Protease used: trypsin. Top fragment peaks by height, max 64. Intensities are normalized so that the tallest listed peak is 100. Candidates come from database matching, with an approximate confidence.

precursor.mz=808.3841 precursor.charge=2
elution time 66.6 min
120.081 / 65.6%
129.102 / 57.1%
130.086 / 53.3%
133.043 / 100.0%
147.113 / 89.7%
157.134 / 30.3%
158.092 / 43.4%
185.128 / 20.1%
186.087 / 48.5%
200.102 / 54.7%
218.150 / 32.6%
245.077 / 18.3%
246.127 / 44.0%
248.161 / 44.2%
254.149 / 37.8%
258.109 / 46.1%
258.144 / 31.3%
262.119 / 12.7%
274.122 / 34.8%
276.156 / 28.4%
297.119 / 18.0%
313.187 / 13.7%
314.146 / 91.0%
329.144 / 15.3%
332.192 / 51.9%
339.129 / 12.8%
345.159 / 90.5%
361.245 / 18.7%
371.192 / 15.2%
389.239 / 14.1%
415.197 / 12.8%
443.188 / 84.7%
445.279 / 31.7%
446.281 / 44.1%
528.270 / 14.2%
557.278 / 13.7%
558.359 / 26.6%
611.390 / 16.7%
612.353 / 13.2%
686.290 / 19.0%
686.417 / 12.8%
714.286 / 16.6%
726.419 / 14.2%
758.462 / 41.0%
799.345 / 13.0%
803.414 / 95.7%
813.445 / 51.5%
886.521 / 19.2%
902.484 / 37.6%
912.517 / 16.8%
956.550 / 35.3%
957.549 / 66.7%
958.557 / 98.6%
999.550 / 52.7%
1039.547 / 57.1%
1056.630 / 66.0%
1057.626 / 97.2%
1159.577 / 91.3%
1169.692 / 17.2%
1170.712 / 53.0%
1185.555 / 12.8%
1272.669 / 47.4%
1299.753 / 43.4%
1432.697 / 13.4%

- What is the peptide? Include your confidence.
  * EDFNAHVGLEDLEK, probability 99%

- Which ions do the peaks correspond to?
  120.08 immonium F, 129.10 y1-H2O, 130.09 y1-NH3, 147.11 y1, 245.08 b2, 258.14 y2-H2O, 276.16 y2, 389.24 y3, 686.29 a6, 714.29 b6, 803.41 y7, 902.48 y8, 1039.55 y9

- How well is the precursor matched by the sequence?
  Expected m/z 808.3836; deviation +0.7 ppm.

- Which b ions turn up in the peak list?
  b2 and b6.

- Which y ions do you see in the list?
  y1, y2, y3, y7, y8 and y9.